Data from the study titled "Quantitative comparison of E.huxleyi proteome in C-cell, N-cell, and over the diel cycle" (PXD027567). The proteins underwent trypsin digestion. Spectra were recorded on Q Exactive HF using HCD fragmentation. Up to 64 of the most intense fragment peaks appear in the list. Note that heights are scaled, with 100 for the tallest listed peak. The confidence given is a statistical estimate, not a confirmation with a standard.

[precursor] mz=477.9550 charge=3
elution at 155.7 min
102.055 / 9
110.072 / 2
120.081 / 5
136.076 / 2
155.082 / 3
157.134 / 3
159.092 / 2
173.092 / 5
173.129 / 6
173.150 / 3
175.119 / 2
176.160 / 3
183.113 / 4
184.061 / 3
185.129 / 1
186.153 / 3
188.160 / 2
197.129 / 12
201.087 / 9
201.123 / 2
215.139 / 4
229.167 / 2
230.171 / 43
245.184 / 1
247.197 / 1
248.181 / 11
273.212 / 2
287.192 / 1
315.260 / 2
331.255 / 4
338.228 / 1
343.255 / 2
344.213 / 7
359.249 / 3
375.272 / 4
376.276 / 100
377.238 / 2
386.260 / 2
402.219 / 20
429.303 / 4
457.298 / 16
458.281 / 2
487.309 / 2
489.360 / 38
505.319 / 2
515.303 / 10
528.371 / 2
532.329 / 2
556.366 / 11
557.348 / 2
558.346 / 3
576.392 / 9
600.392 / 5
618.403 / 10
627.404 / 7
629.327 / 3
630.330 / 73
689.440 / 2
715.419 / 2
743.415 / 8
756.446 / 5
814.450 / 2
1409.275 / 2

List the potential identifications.
(tmt)-GDLDLAEIK(tmt)
Assignment confidence: almost certain

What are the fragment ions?
y1 = 376.276 | y2 = 489.360 | y2^2+ = 245.184 | y3 = 618.403 | y4 = 689.440 | b1 = 287.192 | b2 = 402.219 | b3 = 515.303 | b4 = 630.330 | b5 = 743.415 | b6 = 814.450 | y1-NH3 = 359.249 | y3-H2O = 600.392 | a3 = 487.309 | a5 = 715.419 | internal LA-CO = 157.134 | internal AE-CO = 173.092 | internal LA = 185.129 | internal AE = 201.087 | immonium E = 102.055 | whole tag = 230.171